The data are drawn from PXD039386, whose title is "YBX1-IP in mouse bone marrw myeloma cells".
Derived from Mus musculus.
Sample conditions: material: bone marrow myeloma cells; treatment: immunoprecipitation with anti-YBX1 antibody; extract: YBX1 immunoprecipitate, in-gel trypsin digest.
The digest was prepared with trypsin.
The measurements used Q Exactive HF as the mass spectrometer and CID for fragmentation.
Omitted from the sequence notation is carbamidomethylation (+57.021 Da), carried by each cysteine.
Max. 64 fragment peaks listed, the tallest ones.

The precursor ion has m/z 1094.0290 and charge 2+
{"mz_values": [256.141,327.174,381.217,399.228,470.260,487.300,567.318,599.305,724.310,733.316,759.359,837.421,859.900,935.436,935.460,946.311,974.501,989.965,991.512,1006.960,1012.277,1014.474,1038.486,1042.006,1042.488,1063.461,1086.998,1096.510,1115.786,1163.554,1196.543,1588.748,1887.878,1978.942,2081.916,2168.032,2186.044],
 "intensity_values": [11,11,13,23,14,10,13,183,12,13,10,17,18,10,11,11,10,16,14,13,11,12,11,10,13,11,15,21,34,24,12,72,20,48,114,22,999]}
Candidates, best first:
* EGLVAEPEAQGDGGLSGSSLGEK (prob. 90%)
Modifications: none | Precursor mass error: +4.4 ppm | Share of listed intensity explained: 20% | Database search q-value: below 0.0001 | Taxon: Mus musculus | Precursor neutral mass: 2186.043 Da | Residues whose order the peaks leave open: E1-L3, P7-Q10, G11-D12, G13-K23
Peak annotations:
mz,ion
991.512,y11
1163.554,y13
1588.748,y17
1887.878,y20
399.228,b4
470.260,b5
599.305,b6
1196.543,b12
935.436,y20-H2O^2+
381.217,b4-H2O